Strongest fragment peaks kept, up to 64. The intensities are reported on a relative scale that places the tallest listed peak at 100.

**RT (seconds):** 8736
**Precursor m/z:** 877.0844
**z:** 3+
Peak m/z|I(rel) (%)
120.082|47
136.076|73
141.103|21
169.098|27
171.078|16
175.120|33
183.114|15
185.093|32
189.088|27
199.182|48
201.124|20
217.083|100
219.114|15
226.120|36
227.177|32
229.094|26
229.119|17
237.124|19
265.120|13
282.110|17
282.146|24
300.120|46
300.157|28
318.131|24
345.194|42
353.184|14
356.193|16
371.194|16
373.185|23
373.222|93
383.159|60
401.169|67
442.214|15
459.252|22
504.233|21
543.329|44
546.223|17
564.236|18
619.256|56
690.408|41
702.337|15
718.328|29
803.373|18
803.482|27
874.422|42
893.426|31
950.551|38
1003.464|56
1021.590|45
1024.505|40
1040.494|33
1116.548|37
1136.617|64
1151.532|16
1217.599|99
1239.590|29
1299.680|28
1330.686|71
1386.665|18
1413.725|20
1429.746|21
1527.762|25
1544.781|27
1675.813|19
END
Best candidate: TDTTYPAGFMDVITLEATNEHFR - very high, 99%
Modified residues: none; Formula: C116H173N29O39S; Theoretical neutral mass: 2628.2166 Da; Error: +5.6 ppm; Share of listed intensity explained: 51%; Observed mass: 2628.231 Da
Interpreted peaks: b2 (217.083); y10 (1217.599); immonium Y (136.076); y11 (1330.686); b4-H2O (401.169); y8 (1003.464); PAGFMD internal (619.256); immonium F (120.082); b3-H2O (300.120); y7 (874.422); y18++ (1024.505); y9 (1116.548); PAG internal (226.120); y1 (175.120); PA internal (169.098); y13 (1544.781); a2 (189.088); y13-NH3 (1527.762); b3 (318.131); y3 (459.252); PAGFM internal (504.233); y12 (1429.746); PA-CO internal (141.103); TY-CO internal (237.124); y14 (1675.813); b5-H2O (564.236); y5 (702.337); TY internal (265.120)
Apparently also in the isolation window: ILNNYDAFLFGIPTR (2+, m/z 877.47): b2 (227.177); y3 (373.222); y5 (543.329); y7 (803.482); y8 (950.551); y9 (1021.590); y10 (1136.617); y11 (1299.680); y12 (1413.725)

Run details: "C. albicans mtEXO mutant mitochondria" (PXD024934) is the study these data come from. The sample comes from Candida albicans. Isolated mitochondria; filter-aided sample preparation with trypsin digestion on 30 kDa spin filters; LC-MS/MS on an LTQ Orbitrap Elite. Recorded for this sample: material: isolated mitochondria; extract: FASP trypsin digest. Protease used: trypsin. Mass spectrometer LTQ Orbitrap Elite, fragmentation HCD.